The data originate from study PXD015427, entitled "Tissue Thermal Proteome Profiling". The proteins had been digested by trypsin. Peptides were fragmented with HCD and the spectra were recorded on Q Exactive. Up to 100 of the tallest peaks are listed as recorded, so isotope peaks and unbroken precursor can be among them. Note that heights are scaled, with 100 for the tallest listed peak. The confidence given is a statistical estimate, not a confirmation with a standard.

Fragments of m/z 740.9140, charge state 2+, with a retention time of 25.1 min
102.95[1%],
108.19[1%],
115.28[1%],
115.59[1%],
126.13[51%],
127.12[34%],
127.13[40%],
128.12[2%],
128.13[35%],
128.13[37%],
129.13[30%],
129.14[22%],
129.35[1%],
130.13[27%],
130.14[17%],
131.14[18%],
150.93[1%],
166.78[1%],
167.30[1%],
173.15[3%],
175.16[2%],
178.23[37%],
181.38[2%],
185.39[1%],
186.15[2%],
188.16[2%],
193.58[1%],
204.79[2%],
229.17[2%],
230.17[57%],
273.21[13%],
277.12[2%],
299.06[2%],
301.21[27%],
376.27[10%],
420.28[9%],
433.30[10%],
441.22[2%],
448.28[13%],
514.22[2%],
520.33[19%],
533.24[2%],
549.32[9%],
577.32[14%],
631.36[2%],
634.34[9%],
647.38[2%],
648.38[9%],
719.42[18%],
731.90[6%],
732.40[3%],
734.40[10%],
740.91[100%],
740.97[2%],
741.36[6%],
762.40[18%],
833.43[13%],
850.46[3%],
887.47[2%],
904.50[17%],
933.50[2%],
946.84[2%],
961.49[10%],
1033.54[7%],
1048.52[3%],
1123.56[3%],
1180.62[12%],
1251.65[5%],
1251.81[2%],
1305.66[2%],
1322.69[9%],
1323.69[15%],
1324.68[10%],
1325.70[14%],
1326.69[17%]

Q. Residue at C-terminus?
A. Lysine, symbol K.

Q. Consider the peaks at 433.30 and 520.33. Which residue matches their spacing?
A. The step is 87.03; serine (S) has residue mass 87.03 and matches it.

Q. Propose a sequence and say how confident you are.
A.
1) (+229.16)-AFEGQAQSGK(+229.16) (prob. 0.99)

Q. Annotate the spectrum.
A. 740.91: prec 2+; 230.17: cleaved tag; 126.13: reporter ion; 127.13: reporter ion; 128.13: reporter ion; 128.13: reporter ion; 127.12: reporter ion; 129.13: reporter ion; 130.13: reporter ion; 301.21: b1; 129.14: reporter ion; 520.33: y3; 719.42: y5; 762.40: b5; 131.14: reporter ion; 904.50: y7; 130.14: reporter ion; 577.32: b3; 448.28: b2; 833.43: b6; 273.21: a1; 1180.62: y9; 961.49: b7; 734.40: a5; 433.30: y2; 376.27: y1; 648.38: y4; 549.32: a3; 420.28: a2; 634.34: b4; 1033.54: y8; 731.90: prec-H2O 2+; 1048.52: b8; 887.47: y7-NH3; 631.36: y4-NH3; 933.50: a7; 277.12: int. FE; 128.12: reporter ion

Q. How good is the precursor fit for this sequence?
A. Expected m/z 740.9116; deviation +3.2 ppm.

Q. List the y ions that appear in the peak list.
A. y1, y2, y3, y4, y5, y7, y8 and y9.

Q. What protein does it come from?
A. Solute carrier family 2, facilitated glucose transporter member 3 (Slc2a3, A0A0G2JVB0), residues 466 to 475.

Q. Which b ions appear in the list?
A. b1, b2, b3, b4, b5, b6, b7 and b8.